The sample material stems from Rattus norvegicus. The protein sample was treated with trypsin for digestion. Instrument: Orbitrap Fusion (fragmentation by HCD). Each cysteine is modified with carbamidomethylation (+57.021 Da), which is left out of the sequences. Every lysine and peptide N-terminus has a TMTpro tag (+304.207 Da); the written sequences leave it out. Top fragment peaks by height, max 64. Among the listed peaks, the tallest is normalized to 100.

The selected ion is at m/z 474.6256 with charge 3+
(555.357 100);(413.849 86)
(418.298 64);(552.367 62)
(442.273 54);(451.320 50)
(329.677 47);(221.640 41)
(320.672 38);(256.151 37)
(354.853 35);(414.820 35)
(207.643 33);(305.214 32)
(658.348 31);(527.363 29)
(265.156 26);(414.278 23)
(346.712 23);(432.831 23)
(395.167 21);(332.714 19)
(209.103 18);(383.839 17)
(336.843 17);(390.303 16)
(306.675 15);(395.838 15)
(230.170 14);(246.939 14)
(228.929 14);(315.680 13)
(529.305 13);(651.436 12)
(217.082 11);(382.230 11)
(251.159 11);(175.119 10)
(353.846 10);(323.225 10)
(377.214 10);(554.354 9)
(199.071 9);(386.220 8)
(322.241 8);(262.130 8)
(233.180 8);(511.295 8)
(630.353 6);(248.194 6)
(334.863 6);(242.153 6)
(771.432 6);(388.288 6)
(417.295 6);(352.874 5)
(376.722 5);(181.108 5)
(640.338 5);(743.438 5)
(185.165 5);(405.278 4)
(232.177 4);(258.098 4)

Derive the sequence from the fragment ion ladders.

The neutral mass of the precursor (m/z 474.6256, 3+) is 1420.855 Da.

The y series goes from the C-terminus, and its starting value is water plus a proton (19.018):
y1 451.320: +432.302 = K(+304.21)
y2 552.367: +101.047 = T
y3 651.436: +99.069 = V
The gap from the last y ion to the whole peptide (MH+) is 770.43, which corresponds to a gap (residues unknown)

b ions: N-terminus first, starting mass one proton (1.007):
b1 442.273: +441.266 = H with the terminal +304.21
b2 529.305: +87.032 = S
b3 658.348: +129.043 = E
b4 771.432: +113.084 = L/I
From the final b ion to the whole peptide (MH+ minus water): 632.42 = a gap (residues unknown)

Sequence matched: HSELVTK (theoretical mass 1420.854 Da). The mass differences alone cannot distinguish L from I.

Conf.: near certain, 99%
Fragment matches: 221.640 b1²⁺; 256.151 b2-H2O²⁺; 265.156 b2²⁺; 305.214 intact tag; 320.672 b3-H2O²⁺; 329.677 b3²⁺; 377.214 b4-H2O²⁺; 386.220 b4²⁺; 414.278 a1; 442.273 b1; 451.320 y1; 511.295 b2-H2O; 529.305 b2; 552.367 y2; 630.353 a3; 640.338 b3-H2O; 651.436 y3; 658.348 b3; 743.438 a4; 771.432 b4